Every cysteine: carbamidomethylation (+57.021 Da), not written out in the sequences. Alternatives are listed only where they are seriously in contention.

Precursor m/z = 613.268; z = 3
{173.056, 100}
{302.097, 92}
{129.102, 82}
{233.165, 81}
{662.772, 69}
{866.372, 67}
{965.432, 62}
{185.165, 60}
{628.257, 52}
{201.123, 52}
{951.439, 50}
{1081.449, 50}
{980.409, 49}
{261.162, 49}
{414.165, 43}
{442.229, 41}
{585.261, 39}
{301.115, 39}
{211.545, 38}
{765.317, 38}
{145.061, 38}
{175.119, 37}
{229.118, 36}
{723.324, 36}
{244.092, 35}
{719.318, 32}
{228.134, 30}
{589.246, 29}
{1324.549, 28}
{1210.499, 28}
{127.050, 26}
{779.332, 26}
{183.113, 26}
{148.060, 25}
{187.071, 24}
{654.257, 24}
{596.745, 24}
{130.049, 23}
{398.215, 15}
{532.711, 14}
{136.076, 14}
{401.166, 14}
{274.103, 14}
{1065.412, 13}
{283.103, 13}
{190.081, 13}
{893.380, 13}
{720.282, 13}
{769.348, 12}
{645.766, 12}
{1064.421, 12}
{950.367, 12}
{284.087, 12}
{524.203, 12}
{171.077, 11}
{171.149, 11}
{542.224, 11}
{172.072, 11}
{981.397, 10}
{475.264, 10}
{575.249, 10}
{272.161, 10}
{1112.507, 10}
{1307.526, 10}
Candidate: DGQ[+0.9840]VINETSQHHDDLE
Probability correct: 70%
Other candidates: DGQVINETSQHHDDLE at M+1 - 5%; none of these - 25%
Precursor neutral mass: 1836.782 Da
Fragment assignments (best match): 130.049 y1-H2O; 145.061 a2; 148.060 y1; 173.056 b2; 274.103 a3; 284.087 b3-H2O; 302.097 b3; 401.166 b4; 532.711 y9-NH3²⁺; 596.745 y10-H2O²⁺; 628.257 y5; 654.257 y11-NH3²⁺; 662.772 y11²⁺; 719.318 y12²⁺; 765.317 y6; 893.380 y7; 980.409 y8; 1064.421 y9-NH3; 1081.449 y9; 1210.499 y10; 1307.526 y11-NH3; 1324.549 y11

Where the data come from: In terms of species, the sample is from Homo sapiens. Sample conditions: material: aortic valve leaflet; extract: 4 M guanidine hydrochloride extract (core matrisome), deglycosylated. The protein sample was treated with trypsin for digestion. Which instrument and fragmentation? Q Exactive HF and HCD.